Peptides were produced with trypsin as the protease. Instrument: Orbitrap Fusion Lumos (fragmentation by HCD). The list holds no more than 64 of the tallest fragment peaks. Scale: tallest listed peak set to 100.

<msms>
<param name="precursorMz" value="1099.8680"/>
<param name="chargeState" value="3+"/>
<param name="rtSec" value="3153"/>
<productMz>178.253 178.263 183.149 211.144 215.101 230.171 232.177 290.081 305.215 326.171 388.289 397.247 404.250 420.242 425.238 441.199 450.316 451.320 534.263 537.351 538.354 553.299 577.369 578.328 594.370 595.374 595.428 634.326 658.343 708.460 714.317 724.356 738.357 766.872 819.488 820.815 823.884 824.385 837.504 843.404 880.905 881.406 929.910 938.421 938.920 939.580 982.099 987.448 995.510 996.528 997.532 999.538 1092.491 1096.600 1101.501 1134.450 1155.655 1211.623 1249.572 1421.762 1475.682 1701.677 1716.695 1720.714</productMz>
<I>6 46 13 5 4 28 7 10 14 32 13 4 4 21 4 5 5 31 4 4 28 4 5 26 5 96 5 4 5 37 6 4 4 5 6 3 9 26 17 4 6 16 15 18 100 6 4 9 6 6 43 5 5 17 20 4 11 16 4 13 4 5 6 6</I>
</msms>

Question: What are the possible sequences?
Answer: [TMTpro]-DK[TMTpro]STDC[Carbamidomethyl]C[Carbamidomethyl]GDNDPIDVC[Carbamidomethyl]EIGSK[TMTpro] (almost certain)

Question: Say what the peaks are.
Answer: 451.32 is y1, 538.35 is y2, 595.37 is y3, 708.46 is y4, 837.50 is y5, 997.53 is y6, 1096.60 is y7, 1211.62 is y8, 1421.76 is y10, 420.24 is b1, 939.58 is b3, 1155.66 is b5, 578.33 is b5++, 658.34 is b6++, 738.36 is b7++, 766.87 is b8++, 824.39 is b9++, 881.41 is b10++, 938.92 is b11++, 987.45 is b12++, 1101.50 is b14++, 577.37 is y3-H2O, 819.49 is y5-H2O, 929.91 is b11-H2O++, 1092.49 is b14-H2O++, 183.15 is internal PI-CO, 211.14 is internal PI, 215.10 is internal DV, 290.08 is internal C[Carbamidomethyl]E, 326.17 is internal DPI, 425.24 is internal PIDV, 441.20 is internal DPID, 714.32 is internal PIDVC[Carbamidomethyl]E, 305.22 is tag ion

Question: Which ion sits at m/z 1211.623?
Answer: Ion: y8. m/z: 1211.623. Corresponds to the last 8 residues (DVCEIGSK), charge 1+.

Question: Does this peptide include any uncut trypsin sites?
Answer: No cut occurred after K2, so the count is 1.

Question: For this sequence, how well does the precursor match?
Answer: The m/z calculates to 1099.8666, so the error is +1.2 ppm.